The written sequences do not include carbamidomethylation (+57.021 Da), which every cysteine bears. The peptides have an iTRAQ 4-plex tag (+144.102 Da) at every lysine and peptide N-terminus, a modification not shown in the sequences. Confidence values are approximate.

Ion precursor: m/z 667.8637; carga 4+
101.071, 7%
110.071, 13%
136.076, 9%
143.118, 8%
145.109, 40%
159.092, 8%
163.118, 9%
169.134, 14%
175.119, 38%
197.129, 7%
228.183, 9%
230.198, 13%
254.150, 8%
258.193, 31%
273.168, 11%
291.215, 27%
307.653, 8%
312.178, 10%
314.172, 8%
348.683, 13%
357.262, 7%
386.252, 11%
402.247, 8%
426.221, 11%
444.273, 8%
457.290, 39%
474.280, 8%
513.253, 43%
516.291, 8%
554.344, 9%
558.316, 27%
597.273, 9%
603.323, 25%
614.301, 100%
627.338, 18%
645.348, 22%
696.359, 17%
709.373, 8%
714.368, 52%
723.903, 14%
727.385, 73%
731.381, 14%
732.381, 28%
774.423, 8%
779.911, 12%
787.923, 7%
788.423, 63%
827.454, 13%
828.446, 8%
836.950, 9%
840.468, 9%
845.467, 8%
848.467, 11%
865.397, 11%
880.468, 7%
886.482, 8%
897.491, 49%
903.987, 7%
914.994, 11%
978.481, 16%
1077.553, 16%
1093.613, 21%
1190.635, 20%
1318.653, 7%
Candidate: IWNSSLQSNKEPVGILTSNHR (firm)
Chemical formula: C111[13C]6H190N34[15N]2O35 | Theoretical neutral mass: 2667.4336 Da | Cleavages seen: 18 of 20 | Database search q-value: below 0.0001 | Precursor neutral mass: 2667.426 Da | Order taken from the database: S8-K10
Labelled peaks: 101.071 (imm. Q) | 110.071 (imm. H) | 145.109 (intact tag) | 159.092 (imm. W) | 169.134 (int PV-CO) | 175.119 (y1) | 197.129 (int PV) | 230.198 (a1) | 254.150 (int PVG) | 258.193 (b1) | 307.653 (y5^2) | 312.178 (y2) | 402.247 (int KE) | 426.221 (y3) | 444.273 (b2) | 474.280 (int SNK) | 513.253 (y4) | 516.291 (int NKE) | 558.316 (b3) | 597.273 (y5-NH3) | 603.323 (y11-NH3^2) | 614.301 (y5) | 627.338 (b4-H2O) | 645.348 (b4) | 709.373 (y6-H2O) | 714.368 (b5-H2O) | 723.903 (b10^2) | 727.385 (y6) | 732.381 (b5) | 779.911 (b11-NH3^2) | 788.423 (b11^2) | 827.454 (b6-H2O) | 836.950 (b12^2) | 840.468 (y7) | 845.467 (b6) | 848.467 (y14^2) | 880.468 (y8-NH3) | 886.482 (b13^2) | 897.491 (y8) | 903.987 (y15-NH3^2) | 914.994 (b14^2) | 1093.613 (y10)

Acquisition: Derived from Mus musculus. The sample: material: sperm; itraq mix: Cmtm4 knockout and wild type. Cleavage enzyme: trypsin. The data come from Q Exactive.